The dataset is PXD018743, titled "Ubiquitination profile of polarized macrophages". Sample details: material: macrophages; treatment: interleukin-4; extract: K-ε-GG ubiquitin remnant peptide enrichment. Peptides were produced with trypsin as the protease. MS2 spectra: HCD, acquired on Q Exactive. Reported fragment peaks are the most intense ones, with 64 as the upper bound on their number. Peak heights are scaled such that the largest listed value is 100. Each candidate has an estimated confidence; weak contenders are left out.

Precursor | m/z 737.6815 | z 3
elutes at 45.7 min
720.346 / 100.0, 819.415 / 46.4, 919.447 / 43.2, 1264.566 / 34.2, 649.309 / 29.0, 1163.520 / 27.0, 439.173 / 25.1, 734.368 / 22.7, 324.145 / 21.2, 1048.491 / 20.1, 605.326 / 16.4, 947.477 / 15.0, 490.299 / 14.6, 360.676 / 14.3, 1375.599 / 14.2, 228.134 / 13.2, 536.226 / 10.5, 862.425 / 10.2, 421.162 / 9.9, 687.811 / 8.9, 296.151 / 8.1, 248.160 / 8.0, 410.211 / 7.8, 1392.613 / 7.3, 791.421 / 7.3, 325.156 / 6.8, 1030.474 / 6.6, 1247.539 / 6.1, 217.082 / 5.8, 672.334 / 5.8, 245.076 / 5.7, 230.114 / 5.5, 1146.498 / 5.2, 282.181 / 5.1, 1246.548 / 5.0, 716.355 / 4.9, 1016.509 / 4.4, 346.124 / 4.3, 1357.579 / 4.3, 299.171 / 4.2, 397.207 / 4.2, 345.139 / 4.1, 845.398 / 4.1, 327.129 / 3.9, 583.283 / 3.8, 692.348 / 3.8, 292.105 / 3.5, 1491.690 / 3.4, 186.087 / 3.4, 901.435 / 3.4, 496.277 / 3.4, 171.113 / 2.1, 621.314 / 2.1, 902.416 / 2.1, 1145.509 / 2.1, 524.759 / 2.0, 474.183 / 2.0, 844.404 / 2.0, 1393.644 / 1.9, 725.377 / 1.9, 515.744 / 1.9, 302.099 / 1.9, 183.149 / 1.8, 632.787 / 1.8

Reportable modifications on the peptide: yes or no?
Reportable modification: yes; a diglycine remnant of ubiquitin on K16.

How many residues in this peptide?
A total of 18 residues.

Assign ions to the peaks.
171.113 AV internal, 186.087 GQ internal, 217.082 TD internal, 228.134 VQ internal, 230.114 QT internal, 245.076 DE internal, 248.160 y2, 282.181 PLA internal, 296.151 a2, 299.171 AVQ internal, 302.099 DEG internal, 324.145 b2, 325.156 b5++, 327.129 QTD-H2O internal, 345.139 QTD internal, 346.124 TDE internal, 360.676 b6++, 397.207 DPLA internal, 410.211 b7++, 421.162 b3-H2O, 439.173 b3, 474.183 QTDE internal, 490.299 y3, 515.744 y8-H2O++, 524.759 b9++, 536.226 b4, 605.326 y4, 621.314 a5, 632.787 y10++, 649.309 b5, 687.811 y11-H2O++, 692.348 a6, 716.355 y5-H2O, 720.346 b6, 734.368 y5, 791.421 a7, 819.415 b7, 845.398 y6-NH3, 862.425 y6, 901.435 y7-H2O, 902.416 y7-NH3, 919.447 y7, 947.477 b8, 1030.474 y8-H2O, 1048.491 y8, 1145.509 y9-H2O, 1146.498 y9-NH3, 1163.520 y9, 1246.548 y10-H2O, 1247.539 y10-NH3, 1264.566 y10, 1375.599 y11-NH3, 1392.613 y11, 1491.690 y12

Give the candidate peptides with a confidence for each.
{"HWDPLAVQTDEGQEDK[GG]TK": 0.99}